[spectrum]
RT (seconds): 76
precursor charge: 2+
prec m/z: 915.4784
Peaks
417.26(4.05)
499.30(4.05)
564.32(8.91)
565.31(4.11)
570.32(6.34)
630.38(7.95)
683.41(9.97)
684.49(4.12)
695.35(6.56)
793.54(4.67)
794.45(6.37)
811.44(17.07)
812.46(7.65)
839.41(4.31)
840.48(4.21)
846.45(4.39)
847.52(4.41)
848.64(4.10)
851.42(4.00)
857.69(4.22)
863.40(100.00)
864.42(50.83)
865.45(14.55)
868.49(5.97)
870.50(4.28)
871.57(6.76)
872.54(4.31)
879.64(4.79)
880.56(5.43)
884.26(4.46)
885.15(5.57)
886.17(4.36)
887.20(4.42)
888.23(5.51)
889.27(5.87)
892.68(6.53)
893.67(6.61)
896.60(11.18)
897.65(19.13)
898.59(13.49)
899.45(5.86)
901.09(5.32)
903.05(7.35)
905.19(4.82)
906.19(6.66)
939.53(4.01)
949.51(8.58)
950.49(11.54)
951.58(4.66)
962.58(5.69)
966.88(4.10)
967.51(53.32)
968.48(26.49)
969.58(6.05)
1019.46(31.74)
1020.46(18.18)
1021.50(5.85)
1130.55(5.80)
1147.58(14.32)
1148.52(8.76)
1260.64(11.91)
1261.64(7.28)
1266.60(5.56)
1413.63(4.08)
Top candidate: AAADLQLQGVPAMFVNGK
How sure: 99%
Lower-ranked matches: none
Modifications: none | Chemical formula: C81H132N22O24S | Theoretical neutral mass: 1828.9506 Da | Share of listed intensity explained: 69% | Cleavages seen: 8 of 17 | Neutral mass: 1828.942 Da | Order not shown by the fragments: A1-Q6, P11-A12, V15-K18
What each peak is:
m/z 417.26: y4
m/z 564.32: y5
m/z 695.35: y6
m/z 863.40: y8
m/z 962.58: y9
m/z 1019.46: y10
m/z 1147.58: y11
m/z 1260.64: y12
m/z 570.32: b6
m/z 683.41: b7
m/z 811.44: b8
m/z 868.49: b9
m/z 967.51: b10
m/z 1266.60: b13
m/z 1413.63: b14
m/z 846.45: y8-NH3
m/z 1130.55: y11-NH3
m/z 793.54: b8-H2O
m/z 794.45: b8-NH3
m/z 851.42: b9-NH3
m/z 949.51: b10-H2O
m/z 950.49: b10-NH3
m/z 939.53: a10
m/z 565.31: y5 isotope
m/z 684.49: b7 isotope
m/z 812.46: b8 isotope
m/z 864.42: y8 isotope
m/z 951.58: b10-NH3 isotope
m/z 968.48: b10 isotope
m/z 1020.46: y10 isotope
m/z 1148.52: y11 isotope
m/z 1261.64: y12 isotope

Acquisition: Digestion enzyme: trypsin. Note that the instrument was LTQ Orbitrap Velos. Fragment tolerance: 0.5 m/z.